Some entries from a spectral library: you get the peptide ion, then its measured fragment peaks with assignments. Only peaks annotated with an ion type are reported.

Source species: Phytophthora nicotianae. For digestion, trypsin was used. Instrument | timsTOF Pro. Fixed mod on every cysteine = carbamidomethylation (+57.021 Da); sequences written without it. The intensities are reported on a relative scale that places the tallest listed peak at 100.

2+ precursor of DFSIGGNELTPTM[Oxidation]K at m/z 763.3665
• Mz 428.253 Int 10.5 <y4-CH4SO>
• Mz 445.210 Int 11.6 <b4-H2O>
• Mz 492.252 Int 58.4 <y4>
• Mz 593.298 Int 20.6 <y5>
• Mz 706.382 Int 10.2 <y6>
• Mz 820.353 Int 6.9 <b8>
• Mz 933.435 Int 8.3 <b9>
• Mz 1006.491 Int 17.2 <y9>
• Mz 1016.471 Int 15.7 <b10-H2O>
• Mz 1034.486 Int 17.8 <b10>
• Mz 1063.515 Int 100.0 <y10>
• Mz 1263.629 Int 42.0 <y12>
Confidence: secure

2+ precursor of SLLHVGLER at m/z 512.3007
• Mz 287.130 Int 1.0 <y2-NH3>
• Mz 350.221 Int 2.0 <int. LHV>
• Mz 417.244 Int 1.8 <y3>
• Mz 423.271 Int 4.5 <a4>
• Mz 451.269 Int 10.1 <b4>
• Mz 474.268 Int 35.7 <y4>
• Mz 503.295 Int 1.9 <prec-H2O 2+>
• Mz 550.338 Int 4.6 <b5>
• Mz 556.318 Int 2.9 <y5-NH3>
• Mz 573.337 Int 63.5 <y5>
• Mz 607.351 Int 1.3 <b6>
• Mz 693.378 Int 2.6 <y6-NH3>
• Mz 710.395 Int 100.0 <y6>
• Mz 720.435 Int 1.9 <b7>
• Mz 806.455 Int 2.2 <y7-NH3>
• Mz 823.481 Int 51.0 <y7>
• Mz 936.560 Int 1.4 <y8>
• Mz 1023.596 Int 97.7 <prec>
Confidence: secure

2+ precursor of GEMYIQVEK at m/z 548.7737
• Mz 405.216 Int 5.0 <int. YIQ>
• Mz 455.735 Int 7.6 <y7 2+>
• Mz 485.272 Int 3.6 <y4-H2O>
• Mz 486.255 Int 7.8 <y4-NH3>
• Mz 503.286 Int 14.6 <y4>
• Mz 536.253 Int 5.4 <int. MYIQ>
• Mz 616.369 Int 55.2 <y5>
• Mz 761.417 Int 5.6 <y6-H2O>
• Mz 779.434 Int 100.0 <y6>
• Mz 821.400 Int 2.8 <b7>
• Mz 892.457 Int 5.0 <y7-H2O>
• Mz 910.475 Int 97.1 <y7>
Confidence: secure

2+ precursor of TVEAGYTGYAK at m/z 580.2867
• Mz 330.168 Int 2.7 <b3>
• Mz 381.209 Int 2.5 <y3>
• Mz 438.239 Int 3.1 <y4>
• Mz 539.283 Int 11.0 <y5>
• Mz 702.342 Int 4.7 <y6>
• Mz 759.369 Int 35.2 <y7>
• Mz 830.406 Int 37.9 <y8>
• Mz 941.439 Int 6.0 <y9-H2O>
• Mz 959.451 Int 100.0 <y9>
Confidence: secure